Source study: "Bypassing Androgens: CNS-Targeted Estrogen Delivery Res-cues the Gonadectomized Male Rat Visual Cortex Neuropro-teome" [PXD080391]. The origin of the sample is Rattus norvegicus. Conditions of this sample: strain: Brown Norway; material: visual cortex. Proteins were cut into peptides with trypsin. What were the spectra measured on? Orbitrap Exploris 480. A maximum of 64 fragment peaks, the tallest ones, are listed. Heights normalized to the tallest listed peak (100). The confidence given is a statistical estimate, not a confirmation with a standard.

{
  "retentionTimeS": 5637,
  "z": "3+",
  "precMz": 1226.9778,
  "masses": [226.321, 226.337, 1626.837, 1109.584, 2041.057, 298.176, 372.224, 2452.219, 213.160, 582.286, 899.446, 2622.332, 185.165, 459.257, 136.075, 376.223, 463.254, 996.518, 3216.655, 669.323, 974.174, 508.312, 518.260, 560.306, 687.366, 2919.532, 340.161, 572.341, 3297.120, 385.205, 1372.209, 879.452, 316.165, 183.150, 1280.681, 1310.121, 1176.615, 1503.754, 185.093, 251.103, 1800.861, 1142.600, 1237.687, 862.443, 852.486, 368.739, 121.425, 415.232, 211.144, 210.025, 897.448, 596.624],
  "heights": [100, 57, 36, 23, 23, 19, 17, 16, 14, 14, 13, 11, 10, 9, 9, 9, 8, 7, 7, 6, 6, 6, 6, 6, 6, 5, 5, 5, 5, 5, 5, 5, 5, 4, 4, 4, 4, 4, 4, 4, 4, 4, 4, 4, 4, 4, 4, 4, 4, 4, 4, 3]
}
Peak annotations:
mz,ion
372.224,y3+ +PQK
459.257,y4+ +S
572.341,y5+ +I
687.366,y6+ +D
899.446,y8+ +PD
1109.584,y10+ +PL
1237.687,y11+ +K
1626.837,y14+ +PYE
2041.057,y18+
2622.332,y24+
2919.532,y27+ +PLS
3216.655,y30+ +PIS
213.160,b2+ +VL
376.223,b3+ +Y
463.254,b4+ +S
560.306,b5+ +P
185.165,a2+
298.176,int. SPI
316.165,int. PAF
340.161,int. PGNA
385.205,int. SPIS
415.232,int. PAFV
508.312,int. PISPL
518.260,int. PYEK
582.286,int. PGNALE
136.075,Imm-Y
Peptide call: VLYSPISPLSPGNALEPAFVPYEKPLPDDISPQK
Probability: 90%
Modified residues: none
Chemical formula: C172H264N38O51
Theoretical neutral mass: 3677.9233 Da
Backbone bonds with an ion: 15 of 33
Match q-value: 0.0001
Precursor neutral mass: 3677.912 Da
Order not fixed by the main ion series: V1-L2, I6-S7, P8-S10, P11-E16, P17-V20, P21-E23, P25-L26, P27-D28, P32-K34